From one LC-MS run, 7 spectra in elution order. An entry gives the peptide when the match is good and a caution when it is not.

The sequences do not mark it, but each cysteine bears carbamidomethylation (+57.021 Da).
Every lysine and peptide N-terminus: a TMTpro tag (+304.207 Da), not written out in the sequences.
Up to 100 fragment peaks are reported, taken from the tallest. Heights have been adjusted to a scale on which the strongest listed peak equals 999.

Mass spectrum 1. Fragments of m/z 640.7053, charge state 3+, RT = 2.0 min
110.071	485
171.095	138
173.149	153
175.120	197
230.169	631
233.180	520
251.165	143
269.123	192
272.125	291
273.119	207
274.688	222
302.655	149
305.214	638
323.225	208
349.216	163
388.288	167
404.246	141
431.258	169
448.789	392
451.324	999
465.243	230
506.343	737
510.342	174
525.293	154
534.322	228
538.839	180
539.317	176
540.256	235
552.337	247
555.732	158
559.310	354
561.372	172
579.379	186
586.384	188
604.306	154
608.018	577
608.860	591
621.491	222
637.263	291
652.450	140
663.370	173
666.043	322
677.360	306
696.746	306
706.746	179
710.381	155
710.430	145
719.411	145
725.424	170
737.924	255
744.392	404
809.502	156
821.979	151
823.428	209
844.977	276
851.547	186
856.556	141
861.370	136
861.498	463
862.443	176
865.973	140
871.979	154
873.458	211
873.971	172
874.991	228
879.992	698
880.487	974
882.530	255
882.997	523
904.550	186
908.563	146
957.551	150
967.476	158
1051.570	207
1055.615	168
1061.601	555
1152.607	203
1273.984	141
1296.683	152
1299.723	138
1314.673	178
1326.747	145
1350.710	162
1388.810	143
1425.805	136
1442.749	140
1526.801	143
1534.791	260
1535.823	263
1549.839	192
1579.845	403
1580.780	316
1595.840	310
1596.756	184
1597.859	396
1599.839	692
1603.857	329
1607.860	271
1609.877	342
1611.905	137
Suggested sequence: SAAEMN(+0.98)KQK
Confidence: 55%
Competing matches: something unlisted (confidence 45%)
Annotated peaks: 451.324: y1+ | 506.343: y3++ | 305.214: whole tag | 534.322: b3+ | 579.379: y2+ | 663.370: b4+ | 561.372: y2-H2O+

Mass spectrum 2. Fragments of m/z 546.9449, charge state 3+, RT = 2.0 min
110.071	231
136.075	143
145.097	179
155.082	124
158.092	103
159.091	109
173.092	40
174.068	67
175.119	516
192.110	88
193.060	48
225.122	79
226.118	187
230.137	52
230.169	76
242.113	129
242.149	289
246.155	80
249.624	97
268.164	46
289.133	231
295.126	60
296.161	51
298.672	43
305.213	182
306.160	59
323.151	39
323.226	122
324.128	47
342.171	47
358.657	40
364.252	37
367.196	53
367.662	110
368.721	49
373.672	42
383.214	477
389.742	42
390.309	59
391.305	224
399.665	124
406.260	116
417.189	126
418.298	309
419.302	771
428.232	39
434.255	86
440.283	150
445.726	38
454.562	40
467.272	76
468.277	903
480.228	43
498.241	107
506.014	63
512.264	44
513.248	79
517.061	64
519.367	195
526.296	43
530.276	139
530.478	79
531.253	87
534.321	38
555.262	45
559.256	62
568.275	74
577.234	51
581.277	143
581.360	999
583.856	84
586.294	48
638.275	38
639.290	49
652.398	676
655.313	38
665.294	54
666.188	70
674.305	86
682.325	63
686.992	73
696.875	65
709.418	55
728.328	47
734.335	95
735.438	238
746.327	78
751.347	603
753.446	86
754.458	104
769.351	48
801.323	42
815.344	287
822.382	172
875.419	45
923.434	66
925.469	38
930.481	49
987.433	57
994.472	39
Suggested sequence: YLATAS(-18.01)TM(+15.99)DHAR
Confidence: 80%
Competing matches: something unlisted (confidence 20%)
Annotated peaks: 581.360: b2+ | 468.277: b1+ | 652.398: b3+ | 751.347: y7-CH4SO+ | 175.119: y1+ | 383.214: y3+ | 815.344: y7+ | 735.438: b4-H2O+ | 110.071: imm(H) | 305.213: whole tag | 145.097: AT-CO internal | 822.382: y8-CH4SO+ | 440.283: a1+ | 136.075: imm(Y) | 581.277: y5-CH4SO+ | 242.113: TAS(-18.01) internal | 399.665: y7-NH3++ | 155.082: AT-H2O internal | 498.241: y4+ | 158.092: y1-NH3+ | 249.624: y4++ | 192.110: y3++ | 753.446: b4+ | 246.155: y2+ | 746.327: y6+ | 923.434: y9-CH4SO+ | 682.325: y6-CH4SO+ | 987.433: y9+ | 324.128: DHA internal | 480.228: y4-H2O+ | 173.092: AT internal | 994.472: y10-CH4SO+

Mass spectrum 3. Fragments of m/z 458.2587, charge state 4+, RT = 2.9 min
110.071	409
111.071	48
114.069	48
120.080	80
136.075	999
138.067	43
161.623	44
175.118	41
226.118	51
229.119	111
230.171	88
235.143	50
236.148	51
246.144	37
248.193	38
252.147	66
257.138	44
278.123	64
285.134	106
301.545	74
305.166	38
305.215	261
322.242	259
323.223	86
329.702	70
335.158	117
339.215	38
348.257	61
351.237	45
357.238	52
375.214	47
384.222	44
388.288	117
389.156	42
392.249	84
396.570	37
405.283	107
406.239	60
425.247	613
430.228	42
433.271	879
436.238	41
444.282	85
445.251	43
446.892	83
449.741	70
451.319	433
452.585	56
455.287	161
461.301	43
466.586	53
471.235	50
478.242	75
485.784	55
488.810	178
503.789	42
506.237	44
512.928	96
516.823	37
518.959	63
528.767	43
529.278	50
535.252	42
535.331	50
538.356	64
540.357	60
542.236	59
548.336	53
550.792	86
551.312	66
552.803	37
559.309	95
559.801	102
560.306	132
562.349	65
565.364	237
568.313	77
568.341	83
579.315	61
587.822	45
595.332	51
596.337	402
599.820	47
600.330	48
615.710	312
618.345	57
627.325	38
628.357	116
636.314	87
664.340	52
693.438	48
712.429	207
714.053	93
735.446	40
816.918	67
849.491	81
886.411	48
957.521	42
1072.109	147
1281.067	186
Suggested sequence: QYVER(+0.98)HFNK
Confidence: 90%
Molecular formula: C71[13C]14H130N18[15N]4O22; Order not shown by the fragments: none
Annotated peaks: 136.075: imm(Y) | 433.271: b1+ | 425.247: y4++ | 451.319: y1+ | 110.071: imm(H) | 596.337: b2+ | 305.215: whole tag | 565.364: y2+ | 712.429: y3+ | 560.306: b6++ isotope | 229.119: VE internal | 405.283: a1+ | 285.134: HF internal | 559.801: b6++ | 559.309: y6-H2O++ | 550.792: b6-H2O++ | 568.341: a2+ | 849.491: y4+ | 120.080: imm(F) | 568.313: y6++ | 579.315: b2-NH3+ | 548.336: y2-NH3+ | 466.586: y8+++ | 257.138: HF-CO internal | 503.789: y5++

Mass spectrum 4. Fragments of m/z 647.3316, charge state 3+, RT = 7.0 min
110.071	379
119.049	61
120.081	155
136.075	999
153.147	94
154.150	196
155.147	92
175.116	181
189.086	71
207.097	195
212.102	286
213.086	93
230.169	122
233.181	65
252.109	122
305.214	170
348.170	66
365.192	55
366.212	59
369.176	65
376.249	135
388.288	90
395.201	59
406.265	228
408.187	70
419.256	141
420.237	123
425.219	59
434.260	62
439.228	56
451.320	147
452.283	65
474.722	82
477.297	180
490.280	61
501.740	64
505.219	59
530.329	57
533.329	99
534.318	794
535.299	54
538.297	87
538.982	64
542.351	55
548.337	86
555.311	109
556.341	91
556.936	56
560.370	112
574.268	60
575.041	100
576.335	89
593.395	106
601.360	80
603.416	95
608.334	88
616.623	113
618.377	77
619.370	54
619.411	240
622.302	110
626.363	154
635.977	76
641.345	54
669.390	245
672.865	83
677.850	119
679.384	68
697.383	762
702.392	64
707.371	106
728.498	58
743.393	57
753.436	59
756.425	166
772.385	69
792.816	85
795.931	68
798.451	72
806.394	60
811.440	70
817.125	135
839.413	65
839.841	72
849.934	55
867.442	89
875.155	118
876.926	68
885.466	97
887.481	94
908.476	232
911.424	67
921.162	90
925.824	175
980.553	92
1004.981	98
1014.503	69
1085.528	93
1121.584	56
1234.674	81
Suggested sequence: TAGYPNVNIHNFTTS
Confidence: 99%
Molecular formula: C80[13C]7H131N21[15N]2O27; Specificity: one end was not made by the enzyme; Order not shown by the fragments: P5-N6, V7-N8, H10-N11, F12-T13, T14-S15
Annotated peaks: 136.075: imm(Y) | 534.318: b3+ | 697.383: b4+ | 110.071: imm(H) | 669.390: a4+ | 908.476: b6+ | 406.265: b1+ | 207.097: y2+ | 477.297: b2+ | 305.214: whole tag | 120.081: imm(F) | 677.850: b10-NH3++ | 622.302: y11++ | 867.442: b13++ | 538.297: PNVNI internal | 1234.674: b9+ | 189.086: y2-H2O+ | 1014.503: y9-H2O+ | 679.384: b4-H2O+ | 743.393: b11++ | 1121.584: b8+ | 365.192: NIH internal

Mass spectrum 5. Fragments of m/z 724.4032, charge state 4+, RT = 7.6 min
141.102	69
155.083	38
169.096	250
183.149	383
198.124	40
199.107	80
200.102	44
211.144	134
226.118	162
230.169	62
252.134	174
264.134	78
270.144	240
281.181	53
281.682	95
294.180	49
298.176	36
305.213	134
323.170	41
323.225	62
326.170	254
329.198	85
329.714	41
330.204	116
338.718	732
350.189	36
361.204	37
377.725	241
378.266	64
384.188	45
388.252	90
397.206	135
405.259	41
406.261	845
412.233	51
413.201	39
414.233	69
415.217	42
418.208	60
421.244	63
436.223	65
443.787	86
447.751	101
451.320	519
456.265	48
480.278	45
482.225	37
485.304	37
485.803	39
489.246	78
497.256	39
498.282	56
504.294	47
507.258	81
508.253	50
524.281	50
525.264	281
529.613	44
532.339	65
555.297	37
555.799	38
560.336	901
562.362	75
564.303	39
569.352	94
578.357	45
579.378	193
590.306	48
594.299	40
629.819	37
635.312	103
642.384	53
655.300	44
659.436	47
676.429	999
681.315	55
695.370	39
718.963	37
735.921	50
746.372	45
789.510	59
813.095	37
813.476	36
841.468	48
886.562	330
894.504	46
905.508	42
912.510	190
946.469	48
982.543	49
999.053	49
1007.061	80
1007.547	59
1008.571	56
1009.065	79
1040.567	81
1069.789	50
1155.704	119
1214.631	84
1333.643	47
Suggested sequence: TPGPPSAQSSPIDAQPATPLPQK with an M+1 precursor
Confidence: 99%
Molecular formula: C116[13C]14H211N29[15N]4O40; Order not shown by the fragments: P2-G3, P4-S6, P11-A14, P16-T18
Annotated peaks: 676.429: y3+ | 560.336: b3+ | 406.261: b1+ | 338.718: y3++ | 451.320: y1+ | 183.149: PI-CO internal | 886.562: y5+ | 525.264: PIDAQ internal | 326.170: PID internal | 169.096: PA internal | 270.144: PAT internal | 579.378: y2+ | 912.510: b7+ | 252.134: PGP internal | 226.118: QP internal | 397.206: PIDA internal | 211.144: PI internal | 305.213: whole tag | 1155.704: y8+ | 330.204: y3-NH3++ | 281.682: y2-NH3++ | 569.352: y8-H2O++ | 443.787: y5++ | 1214.631: b10+ | 507.258: PGPPSA internal | 1040.567: b8+ | 199.107: TP internal | 141.102: PA-CO internal | 532.339: a3+ | 378.266: a1+ | 789.510: y4+ | 642.384: y9++ | 982.543: y16-H2O++ | 841.468: b6+ | 894.504: b7-H2O+ | 384.188: PSAQ internal | 480.278: PATPL internal | 578.357: y8++ | 200.102: AQ internal | 198.124: QP-CO internal | 413.201: SPID internal | 155.083: PG internal | 485.304: b2-H2O+ | 298.176: SPI internal | 813.476: a6+

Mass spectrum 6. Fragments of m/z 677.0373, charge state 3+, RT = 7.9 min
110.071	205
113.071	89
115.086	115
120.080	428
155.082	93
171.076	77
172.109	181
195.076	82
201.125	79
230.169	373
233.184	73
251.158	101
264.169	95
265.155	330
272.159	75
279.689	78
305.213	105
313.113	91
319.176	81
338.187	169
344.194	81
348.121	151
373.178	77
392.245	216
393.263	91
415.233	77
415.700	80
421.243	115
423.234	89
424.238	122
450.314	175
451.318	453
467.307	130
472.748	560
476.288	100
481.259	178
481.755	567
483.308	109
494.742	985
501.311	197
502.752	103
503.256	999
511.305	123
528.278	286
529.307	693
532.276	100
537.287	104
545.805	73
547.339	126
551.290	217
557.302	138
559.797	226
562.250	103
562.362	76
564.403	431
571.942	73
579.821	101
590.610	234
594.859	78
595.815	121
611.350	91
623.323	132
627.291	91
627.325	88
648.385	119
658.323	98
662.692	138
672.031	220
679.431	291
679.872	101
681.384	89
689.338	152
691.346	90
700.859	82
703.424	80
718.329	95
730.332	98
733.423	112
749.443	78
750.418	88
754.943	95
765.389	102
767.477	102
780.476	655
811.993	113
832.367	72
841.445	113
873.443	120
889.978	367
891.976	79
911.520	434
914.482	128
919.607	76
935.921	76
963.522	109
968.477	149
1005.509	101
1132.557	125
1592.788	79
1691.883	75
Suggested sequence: SHFGRDLMTDLK with an M+1 precursor
Confidence: 90%
Molecular formula: C77[13C]14H148N20[15N]4O25S; Order not shown by the fragments: F3-L7
Annotated peaks: 529.307: b2+ | 780.476: y4+ | 451.318: y1+ | 911.520: y5+ | 564.403: y2+ | 120.080: imm(F) | 265.155: b2++ | 679.431: y3+ | 392.245: b1+ | 110.071: imm(H) | 501.311: a2+ | 348.121: MTD internal | 305.213: whole tag | 750.418: y10++

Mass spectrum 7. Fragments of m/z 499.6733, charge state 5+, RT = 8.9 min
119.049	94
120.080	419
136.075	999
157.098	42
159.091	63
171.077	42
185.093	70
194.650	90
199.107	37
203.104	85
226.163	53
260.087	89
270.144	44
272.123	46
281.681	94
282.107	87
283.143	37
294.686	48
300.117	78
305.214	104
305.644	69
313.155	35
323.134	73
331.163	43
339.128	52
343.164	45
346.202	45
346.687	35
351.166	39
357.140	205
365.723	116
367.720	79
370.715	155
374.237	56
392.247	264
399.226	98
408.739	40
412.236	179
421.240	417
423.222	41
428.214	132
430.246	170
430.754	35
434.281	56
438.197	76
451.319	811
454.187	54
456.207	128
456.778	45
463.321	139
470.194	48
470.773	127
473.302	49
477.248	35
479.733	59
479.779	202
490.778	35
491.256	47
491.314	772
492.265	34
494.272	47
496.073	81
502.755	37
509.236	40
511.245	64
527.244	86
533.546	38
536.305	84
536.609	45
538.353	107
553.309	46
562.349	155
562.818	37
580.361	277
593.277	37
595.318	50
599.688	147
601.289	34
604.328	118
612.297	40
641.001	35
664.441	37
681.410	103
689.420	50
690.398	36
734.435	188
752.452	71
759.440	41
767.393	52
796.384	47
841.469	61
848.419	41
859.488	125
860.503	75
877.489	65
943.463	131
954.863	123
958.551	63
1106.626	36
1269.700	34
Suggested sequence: SVPTSTVFYPSDGVATEK with an M+1 precursor
Confidence: 99%
Molecular formula: C100[13C]14H179N21[15N]4O36; Order not shown by the fragments: P3-T4, S5-T6, V7-Y9, P10-V14
Annotated peaks: 136.075: imm(Y) | 451.319: y1+ | 491.314: b2+ | 120.080: imm(F) | 580.361: y2+ | 392.247: b1+ | 357.140: PSDG internal | 734.435: y4-H2O+ | 562.349: y2-H2O+ | 463.321: a2+ | 456.207: PSDGV internal | 859.488: b6-H2O+ | 604.328: y9++ | 305.214: whole tag | 681.410: y3+ | 281.681: y2-H2O++ | 260.087: SDG internal | 282.107: PSD-H2O internal | 527.244: PSDGVA internal | 367.720: y4-H2O++ | 300.117: PSD internal | 752.452: y4+ | 185.093: PS internal | 877.489: b6+ | 958.551: b7-H2O+ | 226.163: y1++ | 595.318: y9-H2O++ | 689.420: b4+ | 473.302: b2-H2O+ | 272.123: DGV internal | 343.164: DGVA internal | 157.098: GV internal | 199.107: PT internal

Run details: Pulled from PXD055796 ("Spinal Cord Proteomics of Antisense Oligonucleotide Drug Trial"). The sample analysed here came from Homo sapiens. Post-mortem spinal cord tissue from C9orf72 ALS patients treated with the antisense oligonucleotide BIIB078, untreated C9orf72 ALS cases and controls was profiled by global proteomics to assess target engagement and proteome changes. Samples were TMT-multiplexed in two batches, each fractionated offline by high-pH reversed-phase chromatography. Sample conditions: run type: fraction series; material: spinal cord tissue; extract: high-pH reversed-phase peptide fraction; fraction: 87. Enzymatic digestion was performed using trypsin. The fragmentation method was HCD, and the measurements were made on Orbitrap Astral.